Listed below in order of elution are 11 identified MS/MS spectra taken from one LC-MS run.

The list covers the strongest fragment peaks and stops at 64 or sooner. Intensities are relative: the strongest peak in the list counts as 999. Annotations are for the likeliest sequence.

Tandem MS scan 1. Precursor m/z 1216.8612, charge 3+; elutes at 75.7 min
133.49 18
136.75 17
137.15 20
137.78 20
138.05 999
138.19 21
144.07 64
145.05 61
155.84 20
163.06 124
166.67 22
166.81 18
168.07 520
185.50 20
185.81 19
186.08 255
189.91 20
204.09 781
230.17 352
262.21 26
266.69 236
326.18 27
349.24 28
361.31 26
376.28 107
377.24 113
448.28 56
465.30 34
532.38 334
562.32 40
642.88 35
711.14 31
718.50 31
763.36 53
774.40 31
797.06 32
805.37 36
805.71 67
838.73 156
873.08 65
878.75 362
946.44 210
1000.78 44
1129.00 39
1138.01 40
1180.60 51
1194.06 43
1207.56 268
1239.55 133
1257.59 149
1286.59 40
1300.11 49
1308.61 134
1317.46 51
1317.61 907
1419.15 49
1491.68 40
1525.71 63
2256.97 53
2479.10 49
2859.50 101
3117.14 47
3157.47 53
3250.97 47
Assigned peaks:
  376.28 y1 +K[+229.1629]
  532.38 y2 +R
  266.69 y2++
  1180.60 y8
  1525.71 y11 +GQC[+57.0215]
  763.36 y11++
  377.24 b1 +[+229.1629]-F
  448.28 b2 +A
  562.32 b3 +N
  946.44 b7-NH3
  349.24 a1
  138.05 HexNAc fragment
  144.07 HexNAc fragment
  168.07 HexNAc-2H2O
  186.08 HexNAc-H2O
  204.09 HexNAc
  878.75 Y1+++
  1317.61 Y1++
  1419.15 Y2++
  230.17 cleaved tag
Proposed peptides:
* [+229.1629]-FAN[+1216.4229]NTEGQC[+57.0215]GTC[+57.0215]TNDRK[+229.1629] isolated at M+1 | 90%

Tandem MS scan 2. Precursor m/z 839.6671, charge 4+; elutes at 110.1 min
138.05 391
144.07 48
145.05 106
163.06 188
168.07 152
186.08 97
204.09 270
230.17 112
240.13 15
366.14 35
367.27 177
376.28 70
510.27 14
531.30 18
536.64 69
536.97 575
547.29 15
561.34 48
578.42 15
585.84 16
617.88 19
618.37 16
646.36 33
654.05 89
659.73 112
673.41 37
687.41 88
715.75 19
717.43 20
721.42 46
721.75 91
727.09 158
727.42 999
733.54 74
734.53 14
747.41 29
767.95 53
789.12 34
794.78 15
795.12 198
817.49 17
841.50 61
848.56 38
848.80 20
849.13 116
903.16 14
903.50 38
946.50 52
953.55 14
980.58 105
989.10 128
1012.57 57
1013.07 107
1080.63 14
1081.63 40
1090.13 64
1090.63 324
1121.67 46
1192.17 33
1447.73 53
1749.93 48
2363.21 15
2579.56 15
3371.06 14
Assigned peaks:
  376.28 y1 +K[+229.1629]
  733.54 y2 +K[+229.1629]
  367.27 y2++
  848.56 y3 +D
  1121.67 y5 +C[+57.0215]I
  561.34 y5++
  617.88 y6++ +I
  717.43 y8++ +AQ
  767.95 y9++ +T
  817.49 y10++ +V
  138.05 HexNAc fragment
  144.07 HexNAc fragment
  168.07 HexNAc-2H2O
  186.08 HexNAc-H2O
  204.09 HexNAc
  366.14 HexHexNAc
  659.73 Y0+++
  727.42 Y1+++
  795.12 Y2+++
  849.13 Y3+++
  903.16 Y4+++
  989.10 Y0++
  1090.63 Y1++
  1192.17 Y2++
  230.17 cleaved tag
Proposed peptides:
* [+229.1629]-N[+1378.4757]VTAQIC[+57.0215]IDK[+229.1629]K[+229.1629] | 90%

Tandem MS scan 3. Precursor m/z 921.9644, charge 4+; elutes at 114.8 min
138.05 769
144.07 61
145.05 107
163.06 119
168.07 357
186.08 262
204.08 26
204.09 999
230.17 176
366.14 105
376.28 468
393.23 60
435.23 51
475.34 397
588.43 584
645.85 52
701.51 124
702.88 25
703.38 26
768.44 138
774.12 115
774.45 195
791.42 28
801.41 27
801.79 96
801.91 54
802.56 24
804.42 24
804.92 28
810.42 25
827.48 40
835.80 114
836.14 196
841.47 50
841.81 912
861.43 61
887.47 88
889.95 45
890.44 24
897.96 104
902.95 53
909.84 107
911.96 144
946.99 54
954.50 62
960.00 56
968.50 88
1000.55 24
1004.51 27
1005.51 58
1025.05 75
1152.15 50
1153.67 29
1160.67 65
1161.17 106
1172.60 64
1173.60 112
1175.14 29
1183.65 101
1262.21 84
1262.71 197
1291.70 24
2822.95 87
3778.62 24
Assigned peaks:
  376.28 y1 +K[+229.1629]
  475.34 y2 +V
  588.43 y3 +L
  701.51 y4 +I
  802.56 y5 +T
  393.23 b1 +[+229.1629]-Y
  645.85 b10++
  810.42 b13++ +NNT
  791.42 b5-NH3
  801.41 b13-H2O++
  801.91 b13-NH3++
  138.05 HexNAc fragment
  144.07 HexNAc fragment
  168.07 HexNAc-2H2O
  186.08 HexNAc-H2O
  204.09 HexNAc
  366.14 HexHexNAc
  774.12 Y0+++
  841.81 Y1+++
  1160.67 Y0++
  1262.21 Y1++
  230.17 cleaved tag
  774.45 Y0+++ iso1
  1161.17 Y0++ iso1
  1262.71 Y1++ iso1
Proposed peptides:
* [+229.1629]-YTGTRPSNLANNTILVK[+229.1629] with an N-glycan of about 1362 Da, composition not settled, taking the precursor as the M+2 isotope peak | 90%

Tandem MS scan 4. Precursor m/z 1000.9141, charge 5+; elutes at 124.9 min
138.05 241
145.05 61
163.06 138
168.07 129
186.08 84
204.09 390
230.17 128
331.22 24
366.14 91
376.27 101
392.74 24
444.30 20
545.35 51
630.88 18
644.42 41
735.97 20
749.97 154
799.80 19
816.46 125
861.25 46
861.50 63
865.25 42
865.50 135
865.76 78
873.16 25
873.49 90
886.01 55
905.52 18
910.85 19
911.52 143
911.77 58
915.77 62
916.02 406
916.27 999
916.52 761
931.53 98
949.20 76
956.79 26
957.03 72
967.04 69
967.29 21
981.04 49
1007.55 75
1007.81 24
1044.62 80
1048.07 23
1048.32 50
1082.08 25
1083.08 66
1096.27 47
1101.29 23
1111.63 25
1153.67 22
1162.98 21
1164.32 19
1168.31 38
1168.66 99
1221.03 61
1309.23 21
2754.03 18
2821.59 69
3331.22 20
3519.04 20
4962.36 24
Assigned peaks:
  376.27 y1 +K[+229.1629]
  816.46 y5
  630.88 y7++ +SK[+229.1629]
  331.22 b1 +[+229.1629]-T
  444.30 b2 +I
  545.35 b3 +T
  644.42 b4 +V
  931.53 b7 +SAE
  1044.62 b8 +L
  749.97 b10++ +PK[+229.1629]
  2821.59 b21-NH3
  138.05 HexNAc fragment
  168.07 HexNAc-2H2O
  186.08 HexNAc-H2O
  204.09 HexNAc
  366.14 HexHexNAc
  865.25 Y0++++
  916.02 Y1++++
  1221.03 Y1+++
  230.17 cleaved tag
  865.50 Y0++++ iso1
  865.76 Y0++++ iso2
  916.27 Y1++++ iso1
  916.52 Y1++++ iso2
Proposed peptides:
* [+229.1629]-TITVSAELPK[+229.1629]PSISSNNSK[+229.1629]PVEDK[+229.1629] plus an N-glycan near 1541 Da; its composition is open, taking the precursor as the M+2 isotope peak | 90%

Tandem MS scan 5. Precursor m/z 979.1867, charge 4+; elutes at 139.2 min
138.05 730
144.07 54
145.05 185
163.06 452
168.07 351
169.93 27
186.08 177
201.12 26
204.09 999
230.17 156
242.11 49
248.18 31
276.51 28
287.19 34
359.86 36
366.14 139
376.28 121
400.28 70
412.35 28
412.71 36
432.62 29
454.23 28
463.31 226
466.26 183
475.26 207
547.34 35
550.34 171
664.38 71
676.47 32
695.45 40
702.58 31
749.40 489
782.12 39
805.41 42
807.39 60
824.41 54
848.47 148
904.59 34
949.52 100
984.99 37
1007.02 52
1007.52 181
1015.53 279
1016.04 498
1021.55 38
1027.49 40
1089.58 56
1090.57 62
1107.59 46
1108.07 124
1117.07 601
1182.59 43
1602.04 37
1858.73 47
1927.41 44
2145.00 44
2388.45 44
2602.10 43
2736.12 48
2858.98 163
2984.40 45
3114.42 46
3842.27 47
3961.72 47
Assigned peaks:
  376.28 y1 +K[+229.1629]
  463.31 y2 +S
  550.34 y3 +S
  664.38 y4 +N
  824.41 y5 +C[+57.0215]
  412.71 y5++
  1182.59 y9
  287.19 b1 +[+229.1629]-G
  400.28 b2 +I
  547.34 b3 +F
  749.40 b5 +SD
  848.47 b6 +V
  949.52 b7 +T
  1107.59 b9 +AS
  807.39 y5-NH3
  1089.58 b9-H2O
  138.05 HexNAc fragment
  144.07 HexNAc fragment
  168.07 HexNAc-2H2O
  186.08 HexNAc-H2O
  204.09 HexNAc
  366.14 HexHexNAc
  1015.53 Y0++
  1117.07 Y1++
  201.12 VT internal
  230.17 cleaved tag
  1016.04 Y0++ iso1
Proposed peptides:
* [+229.1629]-GIFSDVTASVC[+57.0215]NSSK[+229.1629] plus an N-glycan near 1882 Da; its composition is open, taking the precursor as the M+2 isotope peak | 90%

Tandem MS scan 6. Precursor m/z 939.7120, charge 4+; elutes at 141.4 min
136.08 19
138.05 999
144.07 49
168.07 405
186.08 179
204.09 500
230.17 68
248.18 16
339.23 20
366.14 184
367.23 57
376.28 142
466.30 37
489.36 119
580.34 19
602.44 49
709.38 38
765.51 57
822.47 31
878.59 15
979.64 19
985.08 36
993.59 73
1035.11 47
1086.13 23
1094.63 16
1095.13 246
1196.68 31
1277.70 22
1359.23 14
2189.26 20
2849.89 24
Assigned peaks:
  376.28 y1 +K[+229.1629]
  489.36 y2 +L
  602.44 y3 +L
  765.51 y4 +Y
  878.59 y5 +I
  979.64 y6 +T
  367.23 b1 +[+229.1629]-H
  466.30 b2 +V
  580.34 b3 +N
  709.38 b4 +E
  822.47 b5 +I
  339.23 a1
  138.05 HexNAc fragment
  144.07 HexNAc fragment
  168.07 HexNAc-2H2O
  186.08 HexNAc-H2O
  204.09 HexNAc
  366.14 HexHexNAc
  993.59 Y0++
  1095.13 Y1++
  1196.68 Y2++
  1277.70 Y3++
  2189.26 Y1
  136.08 Y immonium
  230.17 cleaved tag
Proposed peptides:
* [+229.1629]-HVNEINATIYLLK[+229.1629] with an N-glycan of about 1769 Da, composition not settled, taking the precursor as the M+1 isotope peak | 90%

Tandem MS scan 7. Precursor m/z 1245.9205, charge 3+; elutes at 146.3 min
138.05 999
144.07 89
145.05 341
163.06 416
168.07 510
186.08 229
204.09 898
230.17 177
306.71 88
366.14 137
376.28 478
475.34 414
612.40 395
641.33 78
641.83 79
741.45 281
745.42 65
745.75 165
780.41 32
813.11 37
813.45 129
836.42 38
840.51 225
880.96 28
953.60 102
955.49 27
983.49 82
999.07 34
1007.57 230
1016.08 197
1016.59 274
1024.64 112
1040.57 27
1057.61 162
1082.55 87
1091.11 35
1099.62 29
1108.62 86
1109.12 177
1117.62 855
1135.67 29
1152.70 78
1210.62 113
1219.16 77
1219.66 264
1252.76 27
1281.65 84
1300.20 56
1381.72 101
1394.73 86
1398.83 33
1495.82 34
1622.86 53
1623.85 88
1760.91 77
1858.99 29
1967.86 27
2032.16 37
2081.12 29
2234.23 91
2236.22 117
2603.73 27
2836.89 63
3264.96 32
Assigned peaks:
  376.28 y1 +K[+229.1629]
  475.34 y2 +V
  612.40 y3 +H
  306.71 y3++
  741.45 y4 +E
  840.51 y5 +V
  953.60 y6 +L
  1024.64 y7 +A
  1152.70 y8 +Q
  1398.83 y10 +FV
  780.41 b5
  1135.67 y8-NH3
  138.05 HexNAc fragment
  144.07 HexNAc fragment
  168.07 HexNAc-2H2O
  186.08 HexNAc-H2O
  204.09 HexNAc
  366.14 HexHexNAc
  745.42 Y1+++
  813.11 Y2+++
  1016.08 Y0++
  1117.62 Y1++
  1219.16 Y2++
  1300.20 Y3++
  2234.23 Y1
  230.17 cleaved tag
  745.75 Y1+++ iso1
  813.45 Y2+++ iso1
  1016.59 Y0++ iso1
  1219.66 Y2++ iso1
Proposed peptides:
* [+229.1629]-TN[+1702.5813]STFVQALVEHVK[+229.1629] isolated at M+2 | 90%

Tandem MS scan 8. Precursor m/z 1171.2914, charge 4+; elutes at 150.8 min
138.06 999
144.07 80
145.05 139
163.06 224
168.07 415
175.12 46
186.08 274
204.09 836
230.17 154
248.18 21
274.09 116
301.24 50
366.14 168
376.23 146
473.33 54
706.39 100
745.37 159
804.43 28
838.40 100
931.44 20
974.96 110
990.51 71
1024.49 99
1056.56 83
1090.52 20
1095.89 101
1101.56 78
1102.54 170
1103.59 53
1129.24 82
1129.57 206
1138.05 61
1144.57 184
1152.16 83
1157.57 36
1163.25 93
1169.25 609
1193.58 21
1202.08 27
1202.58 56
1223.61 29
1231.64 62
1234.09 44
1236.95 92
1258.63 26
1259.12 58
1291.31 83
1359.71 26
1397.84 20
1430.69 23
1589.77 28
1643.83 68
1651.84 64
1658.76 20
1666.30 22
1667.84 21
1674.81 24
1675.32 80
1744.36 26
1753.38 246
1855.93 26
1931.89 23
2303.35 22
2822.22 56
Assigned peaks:
  175.12 y1 +R
  706.39 y6
  745.37 y13++
  838.40 y15++ +GE
  931.44 y16++ +W
  974.96 y17++ +S
  1024.49 y18++ +V
  1102.54 y20++ +GV
  1138.05 y21++ +A
  1202.08 y22++ +Q
  1258.63 y23++ +L
  1430.69 y26++ +GTW
  1056.56 y9-NH3
  1658.76 y15-NH3
  1931.89 y17-NH3
  1193.58 y22-NH3++
  301.24 a1
  138.06 HexNAc fragment
  144.07 HexNAc fragment
  168.07 HexNAc-2H2O
  186.08 HexNAc-H2O
  204.09 HexNAc
  366.14 HexHexNAc
  1101.56 Y0+++
  1169.25 Y1+++
  1236.95 Y2+++
  1651.84 Y0++
  1753.38 Y1++
  230.17 cleaved tag
  1202.58 y22++ iso1
  1259.12 y23++ iso1
Proposed peptides:
* [+229.1629]-VNGTWLQAGVVSWGEGC[+57.0215]AQPNRPGIYTR, glycosylated (about 1378 Da of glycan, composition uncertain), taking the precursor as the M+1 isotope peak | 90%

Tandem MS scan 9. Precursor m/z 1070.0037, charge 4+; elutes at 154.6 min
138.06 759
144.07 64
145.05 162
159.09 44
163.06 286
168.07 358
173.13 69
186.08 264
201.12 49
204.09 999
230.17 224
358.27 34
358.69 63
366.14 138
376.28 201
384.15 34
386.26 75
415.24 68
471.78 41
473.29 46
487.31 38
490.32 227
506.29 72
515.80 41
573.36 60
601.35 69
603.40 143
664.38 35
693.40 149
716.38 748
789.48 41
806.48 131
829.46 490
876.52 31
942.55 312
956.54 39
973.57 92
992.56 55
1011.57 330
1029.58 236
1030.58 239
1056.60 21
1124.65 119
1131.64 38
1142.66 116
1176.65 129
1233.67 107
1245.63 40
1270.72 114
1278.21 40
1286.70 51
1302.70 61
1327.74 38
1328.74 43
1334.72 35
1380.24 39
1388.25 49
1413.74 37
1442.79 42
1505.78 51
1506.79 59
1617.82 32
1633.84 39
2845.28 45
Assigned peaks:
  376.28 y1 +K[+229.1629]
  490.32 y2 +N
  603.40 y3 +I
  789.48 y4 +W
  876.52 y5 +S
  973.57 y6 +P
  1030.58 y7 +G
  515.80 y7++
  1131.64 y8 +T
  1302.70 y10 +GN
  386.26 b2 +[+229.1629]-GV
  487.31 b3 +T
  601.35 b4 +N
  716.38 b5 +D
  829.46 b6 +L
  942.55 b7 +L
  1029.58 b8 +S
  1142.66 b9 +I
  1270.72 b10 +Q
  1327.74 b11 +G
  473.29 y2-NH3
  956.54 y6-NH3
  1413.74 y11-NH3
  1011.57 b8-H2O
  1124.65 b9-H2O
  358.27 a2
  573.36 a4
  138.06 HexNAc fragment
  144.07 HexNAc fragment
  168.07 HexNAc-2H2O
  186.08 HexNAc-H2O
  204.09 HexNAc
  366.14 HexHexNAc
  1286.70 Y0++
  1388.25 Y1++
  173.13 VT-CO internal
  201.12 VT internal
  159.09 W immonium
  230.17 cleaved tag
Proposed peptides:
* [+229.1629]-GVTNDLLSIQGNTGPSWIN[+1702.5813]K[+229.1629] isolated at M+2 | 90%

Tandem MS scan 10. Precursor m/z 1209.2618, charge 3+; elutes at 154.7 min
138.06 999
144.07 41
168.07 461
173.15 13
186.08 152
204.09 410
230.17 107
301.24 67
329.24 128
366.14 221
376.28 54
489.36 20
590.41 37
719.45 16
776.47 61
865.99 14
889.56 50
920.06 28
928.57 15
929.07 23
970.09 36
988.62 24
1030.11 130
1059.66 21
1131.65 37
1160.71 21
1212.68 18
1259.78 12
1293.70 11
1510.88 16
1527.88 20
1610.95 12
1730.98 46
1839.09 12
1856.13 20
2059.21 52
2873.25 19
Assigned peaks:
  376.28 y1 +K[+229.1629]
  489.36 y2 +L
  590.41 y3 +T
  719.45 y4 +E
  776.47 y5 +G
  889.56 y6 +L
  988.62 y7 +V
  1059.66 y8 +A
  1160.71 y9 +T
  1259.78 y10 +V
  1527.88 y13 +PGN
  329.24 b1 +[+229.1629]-V
  301.24 a1
  138.06 HexNAc fragment
  144.07 HexNAc fragment
  168.07 HexNAc-2H2O
  186.08 HexNAc-H2O
  204.09 HexNAc
  366.14 HexHexNAc
  928.57 Y0++
  1030.11 Y1++
  1131.65 Y2++
  1212.68 Y3++
  1293.70 Y4++
  1856.13 Y0
  2059.21 Y1
  230.17 cleaved tag
  929.07 Y0++ iso1
Proposed peptides:
* [+229.1629]-VPGNVTAVLGETLK[+229.1629] carrying about 1769 Da of N-glycan of unsettled composition, taking the precursor as the M+1 isotope peak | 90%

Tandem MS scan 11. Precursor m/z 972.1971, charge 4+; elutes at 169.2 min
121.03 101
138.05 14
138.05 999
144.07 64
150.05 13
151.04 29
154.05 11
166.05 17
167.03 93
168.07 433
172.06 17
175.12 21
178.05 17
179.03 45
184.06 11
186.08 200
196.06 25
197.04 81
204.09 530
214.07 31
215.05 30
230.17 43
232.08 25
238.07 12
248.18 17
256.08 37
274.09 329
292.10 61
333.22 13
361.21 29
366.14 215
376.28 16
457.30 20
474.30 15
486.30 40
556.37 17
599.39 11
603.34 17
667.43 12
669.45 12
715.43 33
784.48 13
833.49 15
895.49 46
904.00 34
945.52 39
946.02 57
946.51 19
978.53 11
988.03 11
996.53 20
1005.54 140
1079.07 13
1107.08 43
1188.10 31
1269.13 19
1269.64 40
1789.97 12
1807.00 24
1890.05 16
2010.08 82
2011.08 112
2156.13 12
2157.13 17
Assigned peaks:
  175.12 y1 +R
  486.30 y4 +PTL
  599.39 y5 +L
  833.49 y7 +SF
  361.21 b1 +[+229.1629]-M
  474.30 b2 +I
  603.34 b3 +E
  333.22 a1
  138.05 HexNAc fragment
  144.07 HexNAc fragment
  168.07 HexNAc-2H2O
  186.08 HexNAc-H2O
  204.09 HexNAc
  366.14 HexHexNAc
  904.00 Y0++
  1005.54 Y1++
  1107.08 Y2++
  1188.10 Y3++
  1269.13 Y4++
  1807.00 Y0
  2010.08 Y1
  2156.13 Y1+Fuc
  230.17 cleaved tag
  1269.64 Y4++ iso1
  2011.08 Y1 iso1
  2157.13 Y1+Fuc iso1
Proposed peptides:
* [+229.1629]-MIENGSLSFLPTLR carrying about 2077 Da of N-glycan of unsettled composition, taking the precursor as the M+2 isotope peak | 90%

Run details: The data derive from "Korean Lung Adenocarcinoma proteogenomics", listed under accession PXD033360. The sample was obtained from Homo sapiens. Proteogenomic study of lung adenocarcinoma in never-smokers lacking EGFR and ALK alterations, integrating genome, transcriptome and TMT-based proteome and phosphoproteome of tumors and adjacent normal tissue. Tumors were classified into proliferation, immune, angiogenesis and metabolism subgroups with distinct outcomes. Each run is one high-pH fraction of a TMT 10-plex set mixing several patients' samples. Peptides were produced with trypsin as the protease. Spectra were acquired by HCD fragmentation; the instrument was Q Exactive.